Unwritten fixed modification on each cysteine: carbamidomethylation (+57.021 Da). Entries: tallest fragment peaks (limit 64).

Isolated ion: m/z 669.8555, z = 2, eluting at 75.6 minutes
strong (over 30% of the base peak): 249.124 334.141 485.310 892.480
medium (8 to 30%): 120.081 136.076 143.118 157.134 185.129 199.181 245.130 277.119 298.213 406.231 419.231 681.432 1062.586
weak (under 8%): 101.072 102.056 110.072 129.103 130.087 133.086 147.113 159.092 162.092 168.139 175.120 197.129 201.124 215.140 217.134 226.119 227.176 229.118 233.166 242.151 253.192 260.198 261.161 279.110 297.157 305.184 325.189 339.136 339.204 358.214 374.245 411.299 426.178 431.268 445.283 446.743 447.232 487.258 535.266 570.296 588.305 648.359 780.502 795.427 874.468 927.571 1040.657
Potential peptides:
1. [+26.0157]-SYGIPFIETSAK: 85%
Mass error: +7.3 ppm
Explained intensity: 57%
Backbone bonds with an ion: 8 of 11
Stretches of unproven order: S1-Y2, I7-E8, S10-A11
Annotation: Imm-E = 102.056, Imm-F = 120.081, y1-H2O = 129.103, y1-NH3 = 130.087, Imm-Y = 136.076, y1 = 147.113, y2-NH3 = 201.124, internal-PF-CO = 217.134, internal-FI-CO = 233.166, internal-PF = 245.130, a2 = 249.124, internal-FI = 261.161, b2 = 277.119, y3 = 305.184, b3 = 334.141, internal-IPF = 358.214, y4 = 406.231, y8++ = 446.743, internal-PFIE = 487.258, internal-PFIET = 588.305, y6 = 648.359, y7 = 795.427, y8-H2O = 874.468, y8 = 892.480, y10 = 1062.586

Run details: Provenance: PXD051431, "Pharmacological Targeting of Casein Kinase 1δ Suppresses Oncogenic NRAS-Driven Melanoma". organism=Homo sapiens. Experimental condition: strain: SK-MEL-103; material: cells; treatment: bait: FLAG-S-NRAS Q61R; extract: tandem affinity purification (anti-FLAG then S-protein). Enzyme used for proteolysis: trypsin. Acquired on Q Exactive with HCD.